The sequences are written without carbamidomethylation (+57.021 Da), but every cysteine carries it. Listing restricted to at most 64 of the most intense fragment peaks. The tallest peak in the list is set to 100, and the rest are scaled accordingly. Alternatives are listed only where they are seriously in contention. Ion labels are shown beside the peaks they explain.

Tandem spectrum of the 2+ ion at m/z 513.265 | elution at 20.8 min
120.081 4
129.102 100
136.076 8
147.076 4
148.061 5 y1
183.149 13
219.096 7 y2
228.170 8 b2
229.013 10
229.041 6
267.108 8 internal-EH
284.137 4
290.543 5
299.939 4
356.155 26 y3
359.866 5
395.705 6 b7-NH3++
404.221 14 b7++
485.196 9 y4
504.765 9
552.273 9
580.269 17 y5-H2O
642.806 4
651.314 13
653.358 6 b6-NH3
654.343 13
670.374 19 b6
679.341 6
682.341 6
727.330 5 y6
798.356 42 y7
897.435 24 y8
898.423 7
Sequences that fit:
* KVAEIEHAE (0.99)
Modified residues: none
Chemical formula: C44H72N12O16
Calculated mass: 1024.5189 Da
Explained intensity: 46%
Cleavages seen: 7 of 8
Protein match: T-complex protein 1 subunit beta (CCT2, P78371)
Organism: Homo sapiens
Observed mass: 1024.515 Da
Residues whose order the peaks leave open: E4-I5

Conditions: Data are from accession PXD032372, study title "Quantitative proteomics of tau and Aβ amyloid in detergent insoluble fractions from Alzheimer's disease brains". Origin (species): Homo sapiens. Recorded for this sample: material: frontal cortex; clinical group: Alzheimer's disease. The enzyme used for digestion was Lys-N. Data were collected with HCD fragmentation on Orbitrap Eclipse.